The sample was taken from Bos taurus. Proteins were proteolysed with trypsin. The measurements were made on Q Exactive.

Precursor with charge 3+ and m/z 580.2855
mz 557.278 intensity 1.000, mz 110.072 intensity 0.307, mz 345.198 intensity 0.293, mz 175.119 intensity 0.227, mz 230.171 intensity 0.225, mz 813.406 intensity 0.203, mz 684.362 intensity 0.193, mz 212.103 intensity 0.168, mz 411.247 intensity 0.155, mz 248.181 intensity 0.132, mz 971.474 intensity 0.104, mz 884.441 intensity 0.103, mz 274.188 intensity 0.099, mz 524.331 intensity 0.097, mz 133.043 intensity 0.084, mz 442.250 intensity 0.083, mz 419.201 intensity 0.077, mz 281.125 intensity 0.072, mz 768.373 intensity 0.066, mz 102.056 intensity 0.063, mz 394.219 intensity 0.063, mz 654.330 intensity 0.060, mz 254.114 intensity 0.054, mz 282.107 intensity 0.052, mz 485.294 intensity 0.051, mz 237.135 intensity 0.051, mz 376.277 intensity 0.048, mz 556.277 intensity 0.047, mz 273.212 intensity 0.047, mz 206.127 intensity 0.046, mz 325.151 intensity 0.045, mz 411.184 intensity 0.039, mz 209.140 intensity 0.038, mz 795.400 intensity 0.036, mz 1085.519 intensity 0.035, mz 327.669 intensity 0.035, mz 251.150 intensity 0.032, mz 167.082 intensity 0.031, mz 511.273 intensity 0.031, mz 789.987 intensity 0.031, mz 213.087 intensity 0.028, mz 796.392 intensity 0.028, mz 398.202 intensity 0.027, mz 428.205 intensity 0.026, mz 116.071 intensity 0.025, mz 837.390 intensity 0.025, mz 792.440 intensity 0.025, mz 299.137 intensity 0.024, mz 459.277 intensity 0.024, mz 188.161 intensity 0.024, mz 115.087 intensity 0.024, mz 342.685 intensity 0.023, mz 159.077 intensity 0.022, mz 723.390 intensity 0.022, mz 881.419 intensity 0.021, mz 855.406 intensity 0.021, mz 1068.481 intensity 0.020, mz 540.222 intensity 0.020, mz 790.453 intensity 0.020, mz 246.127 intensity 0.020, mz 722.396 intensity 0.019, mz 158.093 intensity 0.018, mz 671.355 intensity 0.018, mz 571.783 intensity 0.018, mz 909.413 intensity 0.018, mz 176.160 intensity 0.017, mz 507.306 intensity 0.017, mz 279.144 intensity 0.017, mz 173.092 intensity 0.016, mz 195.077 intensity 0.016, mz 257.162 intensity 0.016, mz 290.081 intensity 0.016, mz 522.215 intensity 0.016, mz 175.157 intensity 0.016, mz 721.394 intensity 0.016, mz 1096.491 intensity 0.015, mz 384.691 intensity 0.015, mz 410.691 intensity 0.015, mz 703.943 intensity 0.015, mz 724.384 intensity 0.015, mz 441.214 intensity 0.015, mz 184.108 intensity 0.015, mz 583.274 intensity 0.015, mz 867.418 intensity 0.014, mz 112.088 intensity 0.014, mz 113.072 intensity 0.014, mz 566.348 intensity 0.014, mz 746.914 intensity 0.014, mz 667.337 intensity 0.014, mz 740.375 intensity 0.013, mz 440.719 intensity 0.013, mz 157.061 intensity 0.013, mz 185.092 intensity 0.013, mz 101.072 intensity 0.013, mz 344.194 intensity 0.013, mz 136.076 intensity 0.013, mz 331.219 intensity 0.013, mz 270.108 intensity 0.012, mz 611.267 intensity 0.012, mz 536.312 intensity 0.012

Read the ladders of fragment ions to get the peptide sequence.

Precursor m/z 580.2855 at 3+ works out to 1737.835 Da neutral mass.

y ions in order from the C-terminus, measured from water plus a proton (19.018):
y1 175.119: +156.101 = R
y2 274.188: +99.069 = V
y3 411.247: +137.059 = H
y4 524.331: +113.084 = L/I
y5 684.362: +160.031 = C(+57.02)
y6 813.406: +129.044 = E
y7 884.441: +71.035 = A
y8 971.474: +87.033 = S
y9 1085.519: +114.045 = N
Difference between MH+ and the last y ion: 653.32 = an unassigned stretch

Reading from the N-terminal end, the b series starts at a proton (1.007):
b1 345.198: +344.191 = D with the terminal +229.16
b2 442.250: +97.052 = P
b3 557.278: +115.028 = D
b4 654.330: +97.052 = P
b5 768.373: +114.043 = N
b6 855.406: +87.033 = S

The sequence assigned to this spectrum is (tmt)-DPDPNSAEC(cam)LHVR, and its computed mass is 1737.831 Da. The mass differences alone cannot distinguish L from I.

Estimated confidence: 99%
Fragment matches:
102.056 → E immonium
110.072 → H immonium
112.088 → R-NH3 immonium
133.043 → C(cam) immonium
158.093 → y1-NH3
159.077 → int(SA)
175.119 → y1
184.108 → int(PN-CO)
185.092 → int(PD-CO)
206.127 → y3 2+
209.140 → int(HV-CO)
212.103 → int(PN)
213.087 → int(PD)
230.171 → whole tag
237.135 → int(HV)
251.150 → int(LH)
257.162 → y2-NH3
274.188 → y2
281.125 → int(PNS-H2O)
290.081 → int(EC(cam))
299.137 → int(PNS)
342.685 → y5 2+
345.198 → b1
394.219 → y3-NH3
398.202 → y6-H2O 2+
411.184 → int(C(cam)LH)
411.247 → y3
442.250 → b2
507.306 → y4-NH3
524.331 → y4
540.222 → int(EC(cam)LH)
557.278 → b3
583.274 → y10-NH3 2+
654.330 → b4
667.337 → y5-NH3
684.362 → y5
740.375 → a5
768.373 → b5
795.400 → y6-H2O
813.406 → y6
837.390 → b6-H2O
855.406 → b6
867.418 → y7-NH3
884.441 → y7
909.413 → b7-NH3
971.474 → y8
1068.481 → y9-NH3
1085.519 → y9